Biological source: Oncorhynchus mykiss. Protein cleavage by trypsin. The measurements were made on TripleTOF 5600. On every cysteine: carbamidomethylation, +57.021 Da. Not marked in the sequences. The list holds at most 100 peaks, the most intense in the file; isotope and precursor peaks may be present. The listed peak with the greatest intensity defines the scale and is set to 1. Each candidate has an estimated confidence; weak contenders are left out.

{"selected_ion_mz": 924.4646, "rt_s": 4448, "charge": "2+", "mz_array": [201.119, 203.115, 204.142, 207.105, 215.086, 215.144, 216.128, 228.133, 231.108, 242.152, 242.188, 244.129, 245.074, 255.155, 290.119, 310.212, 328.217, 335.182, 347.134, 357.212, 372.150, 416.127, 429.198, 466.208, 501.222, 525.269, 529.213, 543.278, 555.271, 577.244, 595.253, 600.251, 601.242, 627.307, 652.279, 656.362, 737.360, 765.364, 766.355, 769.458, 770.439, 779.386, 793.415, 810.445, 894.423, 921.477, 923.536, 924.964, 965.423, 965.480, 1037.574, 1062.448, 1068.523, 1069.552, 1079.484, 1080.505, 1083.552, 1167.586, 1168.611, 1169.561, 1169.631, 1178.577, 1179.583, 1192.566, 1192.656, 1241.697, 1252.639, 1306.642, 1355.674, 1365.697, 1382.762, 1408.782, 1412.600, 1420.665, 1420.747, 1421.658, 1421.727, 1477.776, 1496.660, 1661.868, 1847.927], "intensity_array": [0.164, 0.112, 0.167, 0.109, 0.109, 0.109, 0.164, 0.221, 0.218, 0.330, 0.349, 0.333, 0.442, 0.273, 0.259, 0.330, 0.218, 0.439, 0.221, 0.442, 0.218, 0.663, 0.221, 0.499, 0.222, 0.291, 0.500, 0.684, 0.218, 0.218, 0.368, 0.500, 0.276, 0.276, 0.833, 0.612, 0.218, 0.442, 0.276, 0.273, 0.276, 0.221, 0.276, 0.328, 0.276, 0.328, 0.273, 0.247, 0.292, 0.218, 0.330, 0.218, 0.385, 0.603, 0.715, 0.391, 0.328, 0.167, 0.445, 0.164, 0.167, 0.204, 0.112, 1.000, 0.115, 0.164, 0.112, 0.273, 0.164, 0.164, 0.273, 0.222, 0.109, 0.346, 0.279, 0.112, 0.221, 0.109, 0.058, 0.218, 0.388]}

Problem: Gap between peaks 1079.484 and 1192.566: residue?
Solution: A gap of 113.082 fits leucine or isoleucine (L/I), residue mass 113.084.

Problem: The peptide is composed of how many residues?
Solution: 17 residues in total.

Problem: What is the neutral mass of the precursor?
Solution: 1846.915 Da, which is the difference m/z − 1.00728 multiplied by 2.

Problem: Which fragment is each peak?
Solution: LKD internal (357.21), ELGE internal (429.20), y4 (466.21), b5-H2O (525.27), b5 (543.28), y5-H2O (577.24), y5 (595.25), y6 (652.28), b6 (656.36), y7 (765.36), b7 (769.46), y8 (894.42), y10-NH3 (1062.45), y10 (1079.48), b10 (1083.55), y11 (1192.57), b13-NH3 (1365.70), y13 (1420.67), y13 13C (1421.66), y15 (1661.87), precursor (1847.93)

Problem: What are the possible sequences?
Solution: GELKDLLNAELGEMMGK
Certainty: 0.99
Not ruled out: -

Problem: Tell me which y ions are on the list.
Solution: y4, y5, y6, y7, y8, y10, y11, y13 and y15.

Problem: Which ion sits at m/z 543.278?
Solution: The peak at m/z 543.278 is b5: the first 5 residues (GELKD), charge 1+.